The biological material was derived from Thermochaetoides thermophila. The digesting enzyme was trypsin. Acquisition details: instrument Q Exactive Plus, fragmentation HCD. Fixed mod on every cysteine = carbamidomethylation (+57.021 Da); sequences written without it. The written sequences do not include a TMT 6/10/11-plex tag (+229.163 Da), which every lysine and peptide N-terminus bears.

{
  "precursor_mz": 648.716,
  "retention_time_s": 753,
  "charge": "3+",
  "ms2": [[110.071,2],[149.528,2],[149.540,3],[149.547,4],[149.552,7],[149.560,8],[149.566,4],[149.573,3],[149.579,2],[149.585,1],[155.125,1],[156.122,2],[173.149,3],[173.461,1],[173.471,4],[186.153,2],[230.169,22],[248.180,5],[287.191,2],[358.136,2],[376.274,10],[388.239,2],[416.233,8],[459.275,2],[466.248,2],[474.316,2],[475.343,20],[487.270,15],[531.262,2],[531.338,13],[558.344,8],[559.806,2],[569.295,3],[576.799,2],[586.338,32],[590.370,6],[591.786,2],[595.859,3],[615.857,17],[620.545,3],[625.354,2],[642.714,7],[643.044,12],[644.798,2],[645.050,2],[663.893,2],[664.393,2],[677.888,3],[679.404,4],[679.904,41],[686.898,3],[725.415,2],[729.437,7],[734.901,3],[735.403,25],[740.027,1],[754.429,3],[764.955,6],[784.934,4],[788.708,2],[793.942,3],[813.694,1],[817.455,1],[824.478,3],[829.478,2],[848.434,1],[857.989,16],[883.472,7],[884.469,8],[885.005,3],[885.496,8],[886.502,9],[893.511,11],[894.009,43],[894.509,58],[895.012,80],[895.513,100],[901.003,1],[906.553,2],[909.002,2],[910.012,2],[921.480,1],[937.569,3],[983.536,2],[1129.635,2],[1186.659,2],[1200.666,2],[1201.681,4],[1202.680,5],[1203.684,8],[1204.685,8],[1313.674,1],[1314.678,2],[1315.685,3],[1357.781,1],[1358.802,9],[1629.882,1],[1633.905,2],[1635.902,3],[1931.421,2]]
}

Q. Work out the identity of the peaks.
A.
mz,ion
376.274,y1 +K
475.343,y2 +V
590.370,y3 +D
474.316,y4^2 +K
531.338,y5^2 +N
595.859,y6^2 +E
1358.802,y8 +PA
679.904,y8^2
729.437,y9^2 +V
764.955,y10^2 +A
829.478,y11^2 +E
287.191,b1 +G
416.233,b2 +E
487.270,b3 +A
586.338,b4 +V
754.429,b6 +PA
883.472,b7 +E
677.888,b9^2 +NK
735.403,b10^2 +D
784.934,b11^2 +V
388.239,a2
459.275,a3
558.344,a4
642.714,parent-18^3
643.044,parent-17^3
884.469,int PAENKD
230.169,tag ion

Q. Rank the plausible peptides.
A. GEAVPAENKDVK
Probability correct: 99%

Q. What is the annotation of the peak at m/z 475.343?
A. m/z 475.343 corresponds to y2, i.e. the last 2 residues (VK), charge 1+.